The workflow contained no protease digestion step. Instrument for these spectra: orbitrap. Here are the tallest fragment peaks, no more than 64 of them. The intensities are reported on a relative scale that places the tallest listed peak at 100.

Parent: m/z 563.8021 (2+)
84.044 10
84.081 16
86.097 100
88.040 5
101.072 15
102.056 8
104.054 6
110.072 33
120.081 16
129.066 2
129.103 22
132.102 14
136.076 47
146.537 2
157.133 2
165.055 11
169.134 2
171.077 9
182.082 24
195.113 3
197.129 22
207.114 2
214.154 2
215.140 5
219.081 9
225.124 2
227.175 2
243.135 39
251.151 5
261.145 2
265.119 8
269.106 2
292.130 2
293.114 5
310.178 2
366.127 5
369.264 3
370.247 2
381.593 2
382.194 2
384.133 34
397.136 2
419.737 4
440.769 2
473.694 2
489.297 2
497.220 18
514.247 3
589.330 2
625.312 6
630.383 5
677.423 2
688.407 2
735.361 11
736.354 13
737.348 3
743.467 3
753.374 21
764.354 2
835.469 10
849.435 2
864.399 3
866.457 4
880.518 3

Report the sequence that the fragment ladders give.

The precursor ion (m/z 563.8021, charge 2+) has a neutral mass of 1125.590 Da.

In the y series, reading runs from the C-terminus and begins at water plus a proton (19.018):
y1 132.102: +113.084 = L/I
y2 261.145: +129.043 = E
y? 630.383: +369.238 = an unassigned stretch
y? 743.467: +113.084 = L/I
y? 880.518: +137.051 = H
Intact peptide (MH+) less the final y ion: 246.08 = a gap that may be D + M (this step gives no order)

b series read N-terminus first; origin at a proton (1.007):
b? 384.133: +383.126 = an unassigned stretch
b? 497.220: +113.087 = L/I
b? 625.312: +128.092 = K
b? 753.374: +128.062 = Q
b? 866.457: +113.083 = L/I
Delta mass, final b ion to full peptide (MH+ minus water): 242.13 = a gap that may be E + L/I, or K + N (this step gives no order)

The steps fix [246.08 Da]HLKQLEL, where a mass stands for residues that they leave open. Leu and Ile weigh the same, so both are written L.

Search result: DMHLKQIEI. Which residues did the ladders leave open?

Gap 246.08 -> DM (246.067)
The peptide's calculated mass is 1125.585 Da.

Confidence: 99%
Peak identities:
- 132.10: y1
- 261.15: y2
- 630.38: y5
- 743.47: y6
- 880.52: y7
- 440.77: y7^2
- 384.13: b3
- 497.22: b4
- 625.31: b5
- 753.37: b6
- 866.46: b7
- 243.14: y2-H2O
- 366.13: b3-H2O
- 735.36: b6-H2O
- 736.35: b6-NH3
- 849.44: b7-NH3
- 88.04: a1
- 219.08: a2
- 251.15: int(HL)
- 269.11: int(MH)
- 370.25: int(LKQ)
- 382.19: int(MHL)
- 84.04: Imm-E-H2O
- 84.08: Imm-K-NH3
- 86.10: Imm-L/I
- 101.07: Imm-Q
- 102.06: Imm-E
- 104.05: Imm-M
- 110.07: Imm-H